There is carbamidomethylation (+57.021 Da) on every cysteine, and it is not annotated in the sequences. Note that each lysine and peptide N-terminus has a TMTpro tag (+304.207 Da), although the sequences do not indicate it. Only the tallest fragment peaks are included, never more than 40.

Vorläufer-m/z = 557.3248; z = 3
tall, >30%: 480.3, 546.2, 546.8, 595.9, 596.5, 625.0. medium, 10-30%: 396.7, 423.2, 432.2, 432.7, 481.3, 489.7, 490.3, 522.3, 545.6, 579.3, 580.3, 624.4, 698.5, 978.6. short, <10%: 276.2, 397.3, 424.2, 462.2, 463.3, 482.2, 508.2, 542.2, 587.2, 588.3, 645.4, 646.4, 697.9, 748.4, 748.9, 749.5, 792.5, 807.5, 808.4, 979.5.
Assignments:
276.2  y2+
423.2  y3+
480.3  y4+
579.3  y5+
807.5  y7+
588.3  b3+
645.4  b4+
792.5  b5+
396.7  b5++
432.2  b6++
978.6  b7+
489.7  b7++
546.2  b8++
595.9  b9++
624.4  b10++
697.9  b11++
748.4  b12++
462.2  y4-H2O+
481.3  y4+ isotope
979.5  b7+ isotope
Proposed peptide: LAVGFADLVGFTR (confident)
PTMs: only the fixed ones | Formula: C72[13C]7H125N17[15N]2O20 | Precursor mass error: +0.1 ppm | Intensity explained: 51% | Bonds covered: 10 of 12 | Stretches of unproven order: L1-V3

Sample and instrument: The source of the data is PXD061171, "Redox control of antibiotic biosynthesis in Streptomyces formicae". Sample: Streptomyces formicae. Conditions of this sample: material: whole-cell biomass; medium: SFM agar; time: 5 days growth. Proteins were subjected to digestion with trypsin. Recorded with CID fragmentation (instrument: Orbitrap Eclipse). Low-resolution MS/MS; allow 0.5 m/z on fragment masses.